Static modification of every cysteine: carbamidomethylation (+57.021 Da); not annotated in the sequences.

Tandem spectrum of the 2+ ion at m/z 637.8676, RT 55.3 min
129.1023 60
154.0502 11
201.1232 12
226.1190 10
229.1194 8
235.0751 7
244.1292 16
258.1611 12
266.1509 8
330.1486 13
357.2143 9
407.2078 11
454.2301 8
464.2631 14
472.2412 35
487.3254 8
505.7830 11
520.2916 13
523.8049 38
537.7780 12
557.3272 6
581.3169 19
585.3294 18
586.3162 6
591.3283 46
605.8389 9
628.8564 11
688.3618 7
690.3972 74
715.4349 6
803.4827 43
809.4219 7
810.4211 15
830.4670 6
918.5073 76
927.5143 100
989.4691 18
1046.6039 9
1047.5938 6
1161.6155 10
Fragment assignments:
407.2078	y3 +MTR
520.2916	y4 +L
591.3283	y5 +A
690.3972	y6 +V
803.4827	y7 +I
918.5073	y8 +D
1046.6039	y9 +K
523.8049	y9++
581.3169	y10++ +D
229.1194	b2 +LD
357.2143	b3 +K
472.2412	b4 +D
585.3294	b5 +I
454.2301	b4-H2O
201.1232	a2
557.3272	a5
628.8564	precursor-H2O++
244.1292	int. DK
Peptide matches: {"LDKDIVALMTR": 0.90}
Mods: none | Explained intensity: 56% | Cleavages seen: 8 of 10 | Organism: Mus musculus | Observed mass: 1273.721 Da | Residues the ladder does not order: M9-R11

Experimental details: Material from Mus musculus was analysed. Experimental condition: material: primary myoblasts; genotype: floxed control (Tnf flox); time: 2 days differentiation; extract: nuclear protein fraction. Enzyme used for proteolysis: trypsin. Instrument and fragmentation method: Orbitrap Exploris 480, HCD.